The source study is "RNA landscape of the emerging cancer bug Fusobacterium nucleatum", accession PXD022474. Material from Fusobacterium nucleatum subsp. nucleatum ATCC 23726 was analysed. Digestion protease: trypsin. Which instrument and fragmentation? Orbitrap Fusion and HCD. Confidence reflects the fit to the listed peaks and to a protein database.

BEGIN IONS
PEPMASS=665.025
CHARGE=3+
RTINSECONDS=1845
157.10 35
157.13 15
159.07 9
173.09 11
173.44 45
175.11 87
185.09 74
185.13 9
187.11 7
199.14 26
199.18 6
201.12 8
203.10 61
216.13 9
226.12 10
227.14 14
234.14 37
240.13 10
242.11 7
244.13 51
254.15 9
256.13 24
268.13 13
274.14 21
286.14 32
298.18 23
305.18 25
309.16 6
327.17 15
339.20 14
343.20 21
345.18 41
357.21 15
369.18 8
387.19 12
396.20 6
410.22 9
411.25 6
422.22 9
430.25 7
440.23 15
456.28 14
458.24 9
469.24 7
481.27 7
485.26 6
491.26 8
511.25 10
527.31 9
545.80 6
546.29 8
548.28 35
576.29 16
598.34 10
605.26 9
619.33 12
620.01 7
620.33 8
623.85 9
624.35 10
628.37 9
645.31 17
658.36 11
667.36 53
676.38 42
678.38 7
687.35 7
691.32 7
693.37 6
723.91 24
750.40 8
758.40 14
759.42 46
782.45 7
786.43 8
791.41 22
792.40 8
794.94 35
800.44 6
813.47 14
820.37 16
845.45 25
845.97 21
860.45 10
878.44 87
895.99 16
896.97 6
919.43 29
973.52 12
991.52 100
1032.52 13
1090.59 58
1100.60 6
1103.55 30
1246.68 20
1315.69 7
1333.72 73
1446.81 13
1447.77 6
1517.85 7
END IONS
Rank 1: TTTTAAISK(fo)VLSDKGWASK 90%
PTMs: formylation on K9; Elemental formula: C87H145N23O30; Theoretical neutral mass: 1992.0528 Da; Bonds covered: 16 of 18; Order not fixed by the main ion series: S18-K19
Fragment ions: 234.14 [y2], 305.18 [y3], 491.26 [y4], 548.28 [y5], 676.38 [y6], 791.41 [y7], 396.20 [y7(2+)], 878.44 [y8], 991.52 [y9], 1090.59 [y10], 545.80 [y10(2+)], 1246.68 [y11], 623.85 [y11(2+)], 1333.72 [y12], 667.36 [y12(2+)], 1446.81 [y13], 723.91 [y13(2+)], 1517.85 [y14], 759.42 [y14(2+)], 794.94 [y15(2+)], 845.45 [y16(2+)], 895.99 [y17(2+)], 203.10 [b2], 216.13 [y2-H2O], 658.36 [y6-H2O], 973.52 [y9-H2O], 1315.69 [y12-H2O], 786.43 [y15-NH3(2+)], 185.09 [b2-H2O], 286.14 [b3-H2O], 387.19 [b4-H2O], 175.11 [a2], 157.13 [int. AI-CO], 173.09 [int. TA], 185.13 [int. AI], 201.12 [int. IS], 226.12 [int. SK(fo)-H2O], 244.13 [int. SK(fo)], 256.13 [int. TTA-H2O], 274.14 [int. TTA], 343.20 [int. SK(fo)V], 345.18 [int. TTAA], 456.28 [int. ISK(fo)V], 624.35 [y11(2+) M+1]